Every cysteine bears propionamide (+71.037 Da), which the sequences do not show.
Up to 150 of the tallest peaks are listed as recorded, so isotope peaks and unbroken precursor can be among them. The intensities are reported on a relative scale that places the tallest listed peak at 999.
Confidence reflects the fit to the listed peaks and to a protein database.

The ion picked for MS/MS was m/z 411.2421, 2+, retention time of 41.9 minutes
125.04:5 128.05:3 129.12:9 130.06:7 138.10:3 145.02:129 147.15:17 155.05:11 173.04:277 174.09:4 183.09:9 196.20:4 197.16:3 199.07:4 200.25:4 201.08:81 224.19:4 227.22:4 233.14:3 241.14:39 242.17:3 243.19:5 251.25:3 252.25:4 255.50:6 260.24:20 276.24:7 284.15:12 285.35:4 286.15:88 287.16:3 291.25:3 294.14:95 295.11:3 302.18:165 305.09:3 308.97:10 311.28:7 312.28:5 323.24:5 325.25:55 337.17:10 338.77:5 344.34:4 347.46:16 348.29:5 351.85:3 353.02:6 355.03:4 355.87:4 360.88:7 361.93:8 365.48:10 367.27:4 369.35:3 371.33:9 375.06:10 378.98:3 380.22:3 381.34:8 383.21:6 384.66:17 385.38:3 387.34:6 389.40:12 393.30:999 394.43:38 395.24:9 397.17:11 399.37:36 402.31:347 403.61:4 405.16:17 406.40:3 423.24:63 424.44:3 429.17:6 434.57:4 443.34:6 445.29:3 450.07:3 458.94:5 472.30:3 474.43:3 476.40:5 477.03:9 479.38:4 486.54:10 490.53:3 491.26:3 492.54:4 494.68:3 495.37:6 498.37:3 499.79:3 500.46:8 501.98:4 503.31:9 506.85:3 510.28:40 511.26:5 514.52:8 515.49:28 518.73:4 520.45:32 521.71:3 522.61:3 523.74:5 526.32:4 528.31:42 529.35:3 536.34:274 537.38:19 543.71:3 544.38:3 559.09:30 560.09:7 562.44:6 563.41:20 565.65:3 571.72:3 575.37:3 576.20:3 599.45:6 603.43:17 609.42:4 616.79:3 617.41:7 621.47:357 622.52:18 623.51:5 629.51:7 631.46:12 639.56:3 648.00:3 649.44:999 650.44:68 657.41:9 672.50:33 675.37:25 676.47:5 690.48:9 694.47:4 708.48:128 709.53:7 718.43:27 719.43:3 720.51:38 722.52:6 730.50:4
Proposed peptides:
* TALLEFK (0.99)
Formula: C39H64N8O11
Calculated monoisotopic mass: 820.4695 Da
Error: +0.2 ppm
Intensity explained: 49%
Precursor neutral mass: 820.470 Da
Order not fixed by the main ion series: none
Peak labels: a2 = 145.02, b2 = 173.04, b3 = 286.15, y2 = 294.14, y5++ = 325.25, b4 = 399.37, precursor-H2O++ = 402.31, y3 = 423.24, y3 M+1 = 424.44, b5-H2O = 510.28, b5-H2O M+1 = 511.26, b5 = 528.31, b5 M+1 = 529.35, y4 = 536.34, y4 M+1 = 537.38, y5 = 649.44, y5 M+1 = 650.44, b6 = 675.37, b6 M+1 = 676.47, y6 = 720.51

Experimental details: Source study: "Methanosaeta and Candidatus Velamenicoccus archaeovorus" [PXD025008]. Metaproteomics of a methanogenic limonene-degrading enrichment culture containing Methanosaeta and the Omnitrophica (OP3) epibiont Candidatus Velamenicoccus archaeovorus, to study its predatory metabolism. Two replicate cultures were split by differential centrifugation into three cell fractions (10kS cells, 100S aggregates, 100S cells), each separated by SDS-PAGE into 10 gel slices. Sample conditions: run type: fraction series; organism: Methanosaeta and Candidatus Velamenicoccus archaeovorus (enrichment culture); material: cells; medium: methanogenic medium with limonene as carbon source; extract: 10 000 S pellet (10kS cells); fraction: gel slice 04. Protease: trypsin. MS/MS on LTQ Orbitrap Velos, fragmentation by CID. Fragments were measured at unit resolution, so match them within 0.5 m/z.